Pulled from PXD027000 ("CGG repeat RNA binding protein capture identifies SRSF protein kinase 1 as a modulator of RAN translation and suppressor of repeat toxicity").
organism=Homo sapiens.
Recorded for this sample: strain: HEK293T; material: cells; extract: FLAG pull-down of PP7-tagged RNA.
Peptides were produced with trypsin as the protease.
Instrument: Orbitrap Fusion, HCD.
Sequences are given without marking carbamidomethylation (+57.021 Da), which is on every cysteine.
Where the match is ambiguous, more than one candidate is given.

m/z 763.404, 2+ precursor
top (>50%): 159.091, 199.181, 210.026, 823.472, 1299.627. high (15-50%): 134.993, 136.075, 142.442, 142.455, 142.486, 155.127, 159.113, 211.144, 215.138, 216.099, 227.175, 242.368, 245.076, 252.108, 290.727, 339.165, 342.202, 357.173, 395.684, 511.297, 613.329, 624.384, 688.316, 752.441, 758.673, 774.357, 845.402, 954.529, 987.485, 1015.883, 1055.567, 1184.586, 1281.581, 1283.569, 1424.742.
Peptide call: IIDETMAQLQDLK(+8.01), 99%
Modified residues: a heavy SILAC label on K13 | Formula: C59[13C]6H112N14[15N]2O23S | Theoretical neutral mass: 1524.7949 Da | Matched intensity: 42% | Bonds covered: 9 of 12 | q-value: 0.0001 | Protein: Structural maintenance of chromosomes protein 1A (SMC1A, Q14683) | Residues the ladder does not order: Q10-L12
Annotated peaks: a2 = 199.18, y11 = 1299.63, y7 = 823.47, y10 = 1184.59, y5 = 624.38, b2 = 227.18, y6 = 752.44, b3 = 342.20, y9 = 1055.57, y8 = 954.53, y4 = 511.30, int(DE) = 245.08, y1 = 155.13, b7 = 774.36